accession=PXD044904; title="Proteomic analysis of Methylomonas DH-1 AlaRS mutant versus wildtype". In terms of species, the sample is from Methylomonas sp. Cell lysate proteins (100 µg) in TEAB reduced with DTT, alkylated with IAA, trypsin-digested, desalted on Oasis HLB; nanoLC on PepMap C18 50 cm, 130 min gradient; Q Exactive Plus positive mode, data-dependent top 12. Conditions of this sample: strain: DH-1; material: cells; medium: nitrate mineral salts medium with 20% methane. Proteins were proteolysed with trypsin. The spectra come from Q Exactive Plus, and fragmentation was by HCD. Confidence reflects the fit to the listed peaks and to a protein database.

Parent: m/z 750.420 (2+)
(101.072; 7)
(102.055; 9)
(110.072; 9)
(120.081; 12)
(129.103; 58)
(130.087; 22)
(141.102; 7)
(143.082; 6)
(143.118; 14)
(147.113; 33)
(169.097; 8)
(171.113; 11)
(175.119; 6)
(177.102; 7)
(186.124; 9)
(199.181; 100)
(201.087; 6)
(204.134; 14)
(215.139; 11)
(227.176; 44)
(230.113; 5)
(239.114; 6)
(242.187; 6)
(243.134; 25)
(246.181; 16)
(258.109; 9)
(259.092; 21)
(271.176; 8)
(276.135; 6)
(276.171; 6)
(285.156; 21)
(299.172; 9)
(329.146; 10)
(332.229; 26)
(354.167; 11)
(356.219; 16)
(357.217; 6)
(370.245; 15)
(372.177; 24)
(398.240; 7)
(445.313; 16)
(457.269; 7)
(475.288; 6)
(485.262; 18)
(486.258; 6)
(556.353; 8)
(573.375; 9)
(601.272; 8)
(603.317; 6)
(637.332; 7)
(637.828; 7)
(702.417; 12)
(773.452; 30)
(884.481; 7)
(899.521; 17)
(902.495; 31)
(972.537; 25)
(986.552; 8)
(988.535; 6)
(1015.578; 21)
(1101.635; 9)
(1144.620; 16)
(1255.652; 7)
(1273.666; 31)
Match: IIEELEAEQLK(cam)K
Reliability: 0.75
Other contenders: none close
Peak labels: 101.072 [imm(Q)], 102.055 [imm(E)], 129.103 [y1-H2O], 130.087 [y1-NH3], 147.113 [y1], 199.181 [a2], 201.087 [internal-EA], 215.139 [internal-IE-CO], 227.176 [b2], 230.113 [internal-EQ-CO], 243.134 [internal-IE], 258.109 [internal-EQ], 259.092 [internal-EE], 329.146 [internal-AEQ], 332.229 [y2], 354.167 [internal-IEE-H2O], 356.219 [b3], 372.177 [internal-IEE], 445.313 [y3], 457.269 [a4], 485.262 [b4], 573.375 [y4], 637.332 [y10^2], 637.828 [y10^2 iso1], 702.417 [y5], 773.452 [y6], 884.481 [y7-H2O], 902.495 [y7], 1015.578 [y8], 1144.620 [y9], 1255.652 [y10-H2O], 1273.666 [y10]